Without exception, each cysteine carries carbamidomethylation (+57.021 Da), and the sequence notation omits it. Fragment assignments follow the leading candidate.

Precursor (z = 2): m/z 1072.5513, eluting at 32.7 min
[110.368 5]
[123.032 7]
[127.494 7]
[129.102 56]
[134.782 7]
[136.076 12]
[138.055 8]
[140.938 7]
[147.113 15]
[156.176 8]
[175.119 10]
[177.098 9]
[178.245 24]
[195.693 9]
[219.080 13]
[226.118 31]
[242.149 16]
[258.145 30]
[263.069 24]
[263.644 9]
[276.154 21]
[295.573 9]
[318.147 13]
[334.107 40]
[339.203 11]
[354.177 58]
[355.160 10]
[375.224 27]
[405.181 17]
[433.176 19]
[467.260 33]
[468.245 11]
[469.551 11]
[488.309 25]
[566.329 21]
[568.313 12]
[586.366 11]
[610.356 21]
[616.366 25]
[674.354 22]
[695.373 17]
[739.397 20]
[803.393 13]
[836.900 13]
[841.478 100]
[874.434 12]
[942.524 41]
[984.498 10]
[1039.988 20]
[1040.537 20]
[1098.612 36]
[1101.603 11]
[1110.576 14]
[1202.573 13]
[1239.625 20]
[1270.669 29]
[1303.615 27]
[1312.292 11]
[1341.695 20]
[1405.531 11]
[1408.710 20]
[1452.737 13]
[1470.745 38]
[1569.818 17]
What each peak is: 147.113 y1 +K; 276.154 y2 +E; 375.224 y3 +V; 488.309 y4 +L; 616.366 y5 +Q; 841.478 y7 +PQ; 942.524 y8 +T; 1098.612 y10 +GV; 1270.669 y12 +GN[+0.9840]; 1341.695 y13 +A; 1470.745 y14 +E; 1569.818 y15 +V; 674.354 b6; 803.393 b7 +E; 874.434 b8 +A; 1202.573 b12; 1303.615 b13 +T; 129.102 y1-H2O; 258.145 y2-H2O; 1452.737 y14-H2O; 339.203 b3-H2O; 610.356 b6-CH4SO; 739.397 b7-CH4SO; 1239.625 b13-CH4SO; 219.080 internal M[+15.9949]A; 226.118 internal PQ; 242.149 internal QL; 263.069 internal DM[+15.9949]; 318.147 internal M[+15.9949]AV; 334.107 internal DM[+15.9949]A; 354.177 internal PQQ; 433.176 internal DM[+15.9949]AV; 467.260 internal PQQL; 566.329 internal PQQLV; 695.373 internal PQQLVE
What it could be:
1) LKDM[+15.9949]AVEAGN[+0.9840]GVTPQQLVEK - confident
Theoretical neutral mass: 2143.0831 Da
Error: +2.3 ppm
Matched intensity: 74%
Backbone bonds with an ion: 12 of 19
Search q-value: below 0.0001
Measured neutral mass: 2143.088 Da

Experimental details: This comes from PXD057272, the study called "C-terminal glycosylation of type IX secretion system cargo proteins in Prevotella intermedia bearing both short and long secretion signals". organism=Prevotella intermedia ATCC 25611 = DSM 20706. Sample details: strain: ATCC 25611; medium: brain-heart infusion and tryptic soy broth with hemin, vitamin K and cysteine; time: 24 h growth. Proteins were proteolysed with trypsin. Instrument of acquisition: Orbitrap Fusion Lumos.